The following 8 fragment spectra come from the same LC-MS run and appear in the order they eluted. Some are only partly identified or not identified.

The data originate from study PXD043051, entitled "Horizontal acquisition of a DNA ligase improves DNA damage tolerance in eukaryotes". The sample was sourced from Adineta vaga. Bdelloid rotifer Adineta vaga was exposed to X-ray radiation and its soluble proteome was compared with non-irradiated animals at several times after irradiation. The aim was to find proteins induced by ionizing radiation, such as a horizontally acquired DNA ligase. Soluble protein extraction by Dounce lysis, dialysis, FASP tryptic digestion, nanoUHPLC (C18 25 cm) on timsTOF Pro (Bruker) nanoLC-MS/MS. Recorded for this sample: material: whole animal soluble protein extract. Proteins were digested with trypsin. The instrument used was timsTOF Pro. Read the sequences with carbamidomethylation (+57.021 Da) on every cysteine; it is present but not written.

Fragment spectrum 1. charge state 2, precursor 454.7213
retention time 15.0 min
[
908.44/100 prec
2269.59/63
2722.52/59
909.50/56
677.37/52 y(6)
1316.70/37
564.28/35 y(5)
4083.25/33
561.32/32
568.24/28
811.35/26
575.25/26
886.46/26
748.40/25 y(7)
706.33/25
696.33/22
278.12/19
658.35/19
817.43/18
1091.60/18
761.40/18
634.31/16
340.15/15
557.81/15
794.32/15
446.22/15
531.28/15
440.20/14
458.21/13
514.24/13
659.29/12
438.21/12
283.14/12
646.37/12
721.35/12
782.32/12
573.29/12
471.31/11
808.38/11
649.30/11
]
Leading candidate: CALNMATK - probable
Mods: only the fixed ones

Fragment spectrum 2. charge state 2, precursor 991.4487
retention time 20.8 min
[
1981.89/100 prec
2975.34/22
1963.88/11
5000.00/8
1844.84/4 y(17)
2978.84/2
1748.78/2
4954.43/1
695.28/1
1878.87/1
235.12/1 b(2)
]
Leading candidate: HPDQSETEGHAVVEMSTK - possible

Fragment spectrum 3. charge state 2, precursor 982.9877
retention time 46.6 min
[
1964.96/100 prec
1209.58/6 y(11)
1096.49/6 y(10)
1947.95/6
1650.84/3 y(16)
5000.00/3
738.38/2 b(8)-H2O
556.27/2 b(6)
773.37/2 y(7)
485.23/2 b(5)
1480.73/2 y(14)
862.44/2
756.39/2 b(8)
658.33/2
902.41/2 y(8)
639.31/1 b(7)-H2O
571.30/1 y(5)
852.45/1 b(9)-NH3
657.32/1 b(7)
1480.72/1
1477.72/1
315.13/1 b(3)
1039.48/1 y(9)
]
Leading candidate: NEAGLATVLGHEMAHATSR - confident
Mods: none

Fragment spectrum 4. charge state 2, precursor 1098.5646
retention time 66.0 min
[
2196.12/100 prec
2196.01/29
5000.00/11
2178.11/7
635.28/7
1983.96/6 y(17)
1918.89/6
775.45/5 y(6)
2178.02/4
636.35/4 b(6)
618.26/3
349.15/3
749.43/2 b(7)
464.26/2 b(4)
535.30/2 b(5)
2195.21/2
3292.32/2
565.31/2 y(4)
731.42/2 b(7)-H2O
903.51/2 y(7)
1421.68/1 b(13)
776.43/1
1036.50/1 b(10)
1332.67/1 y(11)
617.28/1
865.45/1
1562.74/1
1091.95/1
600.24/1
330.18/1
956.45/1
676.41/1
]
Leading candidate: LVHNATIDGDAWQPLINYR - probable
Mods: none

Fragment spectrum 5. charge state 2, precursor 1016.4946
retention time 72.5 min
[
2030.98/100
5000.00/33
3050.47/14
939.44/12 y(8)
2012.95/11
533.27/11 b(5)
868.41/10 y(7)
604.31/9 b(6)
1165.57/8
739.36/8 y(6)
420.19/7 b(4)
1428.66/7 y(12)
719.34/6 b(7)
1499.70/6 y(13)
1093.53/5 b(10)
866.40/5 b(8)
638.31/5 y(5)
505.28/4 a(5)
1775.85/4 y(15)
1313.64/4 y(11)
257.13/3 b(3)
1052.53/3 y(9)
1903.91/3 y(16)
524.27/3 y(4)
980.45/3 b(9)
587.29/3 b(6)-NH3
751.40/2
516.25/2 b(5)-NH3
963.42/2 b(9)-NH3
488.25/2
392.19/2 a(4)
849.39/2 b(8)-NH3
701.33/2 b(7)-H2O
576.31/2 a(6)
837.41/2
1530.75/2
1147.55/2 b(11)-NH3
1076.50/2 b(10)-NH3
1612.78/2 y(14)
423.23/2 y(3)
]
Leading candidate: AGQYLADFNLAETNTFEK - confident
Mods: none

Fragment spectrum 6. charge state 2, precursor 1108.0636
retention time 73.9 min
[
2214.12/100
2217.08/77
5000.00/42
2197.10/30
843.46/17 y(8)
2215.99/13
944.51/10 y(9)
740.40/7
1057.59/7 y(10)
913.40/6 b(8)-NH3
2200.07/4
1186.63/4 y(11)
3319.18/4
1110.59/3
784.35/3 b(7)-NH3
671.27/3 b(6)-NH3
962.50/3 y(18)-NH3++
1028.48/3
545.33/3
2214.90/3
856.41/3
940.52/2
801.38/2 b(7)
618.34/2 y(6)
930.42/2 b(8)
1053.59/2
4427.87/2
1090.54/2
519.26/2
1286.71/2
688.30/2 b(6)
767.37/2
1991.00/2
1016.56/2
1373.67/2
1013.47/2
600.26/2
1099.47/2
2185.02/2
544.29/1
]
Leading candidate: [-17.0265]-QYLNGELEVELTPQGTLAEK - probable
Mods: cyclisation to pyroglutamate on the N-terminus

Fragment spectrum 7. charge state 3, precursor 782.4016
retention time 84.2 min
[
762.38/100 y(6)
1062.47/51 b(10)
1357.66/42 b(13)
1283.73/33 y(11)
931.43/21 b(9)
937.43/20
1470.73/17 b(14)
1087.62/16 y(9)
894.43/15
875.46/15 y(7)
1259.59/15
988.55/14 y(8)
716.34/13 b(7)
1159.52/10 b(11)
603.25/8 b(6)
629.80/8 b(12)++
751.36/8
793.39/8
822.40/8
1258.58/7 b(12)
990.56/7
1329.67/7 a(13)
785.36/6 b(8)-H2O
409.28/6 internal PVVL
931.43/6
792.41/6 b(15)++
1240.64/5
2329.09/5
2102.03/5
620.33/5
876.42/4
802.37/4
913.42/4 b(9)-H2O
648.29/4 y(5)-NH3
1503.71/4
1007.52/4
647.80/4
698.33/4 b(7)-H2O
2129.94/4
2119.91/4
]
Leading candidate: HGAYSSISQMPVVLIPVEFDR - probable
Mods: none

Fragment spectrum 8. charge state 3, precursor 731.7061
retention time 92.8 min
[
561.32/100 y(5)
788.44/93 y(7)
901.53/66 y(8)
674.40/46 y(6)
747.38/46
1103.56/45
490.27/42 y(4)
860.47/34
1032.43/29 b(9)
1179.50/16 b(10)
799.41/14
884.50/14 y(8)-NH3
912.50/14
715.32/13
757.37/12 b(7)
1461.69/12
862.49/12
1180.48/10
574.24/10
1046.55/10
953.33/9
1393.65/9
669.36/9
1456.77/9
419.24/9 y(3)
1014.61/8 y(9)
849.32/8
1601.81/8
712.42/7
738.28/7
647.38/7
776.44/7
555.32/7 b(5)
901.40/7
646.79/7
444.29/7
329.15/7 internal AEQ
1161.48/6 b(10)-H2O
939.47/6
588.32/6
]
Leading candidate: LLAEQSDCDFILNIAAFPR - confident
Mods: only the fixed ones